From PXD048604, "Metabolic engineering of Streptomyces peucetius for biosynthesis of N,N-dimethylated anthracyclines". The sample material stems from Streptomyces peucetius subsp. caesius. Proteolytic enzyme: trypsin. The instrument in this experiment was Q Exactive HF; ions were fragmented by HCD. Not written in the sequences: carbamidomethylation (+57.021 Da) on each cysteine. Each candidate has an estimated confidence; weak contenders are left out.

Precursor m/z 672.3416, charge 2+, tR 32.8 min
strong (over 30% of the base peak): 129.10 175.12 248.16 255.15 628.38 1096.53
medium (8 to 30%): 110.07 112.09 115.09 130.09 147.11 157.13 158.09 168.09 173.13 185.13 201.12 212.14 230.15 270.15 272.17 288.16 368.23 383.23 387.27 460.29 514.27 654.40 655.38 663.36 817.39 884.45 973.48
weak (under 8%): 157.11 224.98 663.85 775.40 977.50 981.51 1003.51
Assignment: [-17.0265]-QAALTDRELDTK
Confidence in the match: fairly confident
Modifications: cyclisation to pyroglutamate on the N-terminus; Error: -3.1 ppm; Explained intensity: 35%; Bonds covered: 3 of 11; Observed mass: 1342.669 Da; Order not fixed by the main ion series: Q1-L9
Peak annotations:
- y(2), 248.16
- b(10), 1096.53
- y(1)-H2O, 129.10
- y(1), 147.11
- y(2)-H2O, 230.15
- y(1)-NH3, 130.09
- R-NH3 immonium, 112.09
- b(9), 981.51